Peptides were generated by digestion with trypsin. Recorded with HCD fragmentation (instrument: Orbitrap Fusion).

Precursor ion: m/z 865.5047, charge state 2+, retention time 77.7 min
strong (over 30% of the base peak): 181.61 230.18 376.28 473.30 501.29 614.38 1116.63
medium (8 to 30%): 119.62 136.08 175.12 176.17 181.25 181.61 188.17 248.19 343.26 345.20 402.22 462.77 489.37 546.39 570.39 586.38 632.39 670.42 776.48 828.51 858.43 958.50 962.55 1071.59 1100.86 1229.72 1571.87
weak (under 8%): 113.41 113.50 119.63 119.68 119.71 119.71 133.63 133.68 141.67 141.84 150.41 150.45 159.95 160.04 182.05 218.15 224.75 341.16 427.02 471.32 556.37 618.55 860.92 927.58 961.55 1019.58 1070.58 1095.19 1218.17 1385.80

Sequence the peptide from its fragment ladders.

With m/z 865.5047 and charge 2+, the precursor has a neutral mass of 1728.995 Da.

y series, reading in from the C-terminus, initial value water plus a proton (19.018):
y1 376.28: +357.26 = K(+229.16)
y2 489.37: +113.09 = L/I
y3 546.39: +57.02 = G
y5 776.48: +230.09 = possibly E + T, or M + V (order not shown)
y6 962.55: +186.07 = W
y7 1019.58: +57.03 = G
y8 1116.63: +97.05 = P
y9 1229.72: +113.09 = L/I
y11 1385.80: +156.08 = possibly G + V (order not shown)
Last y -> MH+ (whole peptide): 344.20 = D with the terminal +229.16

b ladder (N-terminus first), start = proton (1.007):
b1 345.20: +344.19 = D with the terminal +229.16
b2 402.22: +57.02 = G
b3 501.29: +99.07 = V
b4 614.38: +113.09 = L/I

So far the sequence reads (+229.16)-DGVLPGW<230.09>GLK(+229.16), with masses in place of the unread parts. Mass does not tell L from I, so L stands for either.

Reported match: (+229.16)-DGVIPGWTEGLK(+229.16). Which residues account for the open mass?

230.09: TE, 230.090 by calculation
Peptide mass: 1728.982 Da (calculated).

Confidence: secure
Fragment matches:
y1: 376.28
y2: 489.37
y3: 546.39
y5: 776.48
y6: 962.55
y7: 1019.58
y8: 1116.63
y9: 1229.72
y11: 1385.80
b1: 345.20
b2: 402.22
b3: 501.29
b4: 614.38
a3: 473.30
a4: 586.38
int. PGW: 341.16